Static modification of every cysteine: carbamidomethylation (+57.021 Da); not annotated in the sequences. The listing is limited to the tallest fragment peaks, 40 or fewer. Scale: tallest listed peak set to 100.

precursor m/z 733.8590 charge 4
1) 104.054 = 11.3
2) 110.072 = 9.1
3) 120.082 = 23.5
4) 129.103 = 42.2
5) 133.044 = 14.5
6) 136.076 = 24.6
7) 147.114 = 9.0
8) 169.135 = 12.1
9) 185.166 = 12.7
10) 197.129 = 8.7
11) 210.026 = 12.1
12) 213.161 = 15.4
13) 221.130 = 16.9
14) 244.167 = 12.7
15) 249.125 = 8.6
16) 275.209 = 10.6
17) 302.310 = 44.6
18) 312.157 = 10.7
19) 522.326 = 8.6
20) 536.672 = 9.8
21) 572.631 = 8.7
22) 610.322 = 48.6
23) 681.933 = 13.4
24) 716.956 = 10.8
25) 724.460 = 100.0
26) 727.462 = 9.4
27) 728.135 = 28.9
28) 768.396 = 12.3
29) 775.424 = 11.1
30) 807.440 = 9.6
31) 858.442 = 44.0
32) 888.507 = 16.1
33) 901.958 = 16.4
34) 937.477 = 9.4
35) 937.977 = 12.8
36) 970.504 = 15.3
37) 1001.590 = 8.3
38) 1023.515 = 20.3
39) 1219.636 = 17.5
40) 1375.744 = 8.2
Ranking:
* IKYYAEMCASPDQSDTALLEEELKK 90%
Bond coverage: 10 of 24 | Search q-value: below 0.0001 | From protein: PGM2L1 protein (PGM2L1, A5PKH8) | Protein positions: 576-600 | Protein's organism: Bos taurus
Matched peaks:
1) 104.054 = 11.3 = M immonium
2) 110.072 = 9.1 = unknown
3) 120.082 = 23.5 = unknown
4) 129.103 = 42.2 = y(1)-H2O+
5) 133.044 = 14.5 = C(cam) immonium
6) 136.076 = 24.6 = Y immonium
7) 147.114 = 9.0 = y(1)+
8) 169.135 = 12.1 = unknown
9) 185.166 = 12.7 = unknown
10) 197.129 = 8.7 = unknown
11) 210.026 = 12.1 = unknown
12) 213.161 = 15.4 = unknown
13) 221.130 = 16.9 = unknown
14) 244.167 = 12.7 = unknown
15) 249.125 = 8.6 = unknown
16) 275.209 = 10.6 = y(2)+
17) 302.310 = 44.6 = unknown
18) 312.157 = 10.7 = unknown
19) 522.326 = 8.6 = unknown
20) 536.672 = 9.8 = unknown
21) 572.631 = 8.7 = y(15)+++
22) 610.322 = 48.6 = unknown
23) 681.933 = 13.4 = unknown
24) 716.956 = 10.8 = unknown
25) 724.460 = 100.0 = unknown
26) 727.462 = 9.4 = unknown
27) 728.135 = 28.9 = unknown
28) 768.396 = 12.3 = b(6)+
29) 775.424 = 11.1 = y(6)+
30) 807.440 = 9.6 = unknown
31) 858.442 = 44.0 = y(15)++
32) 888.507 = 16.1 = y(7)+
33) 901.958 = 16.4 = y(16)++
34) 937.477 = 9.4 = y(17)++
35) 937.977 = 12.8 = y(17)++ iso1
36) 970.504 = 15.3 = unknown
37) 1001.590 = 8.3 = y(8)+
38) 1023.515 = 20.3 = unknown
39) 1219.636 = 17.5 = unknown
40) 1375.744 = 8.2 = y(12)+

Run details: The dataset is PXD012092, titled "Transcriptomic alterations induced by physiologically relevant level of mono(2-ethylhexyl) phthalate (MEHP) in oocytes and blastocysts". Sample: Bos taurus. Experimental condition: material: in vitro matured oocytes (pool of 200). Cleavage enzyme: trypsin. Which instrument? Q Exactive.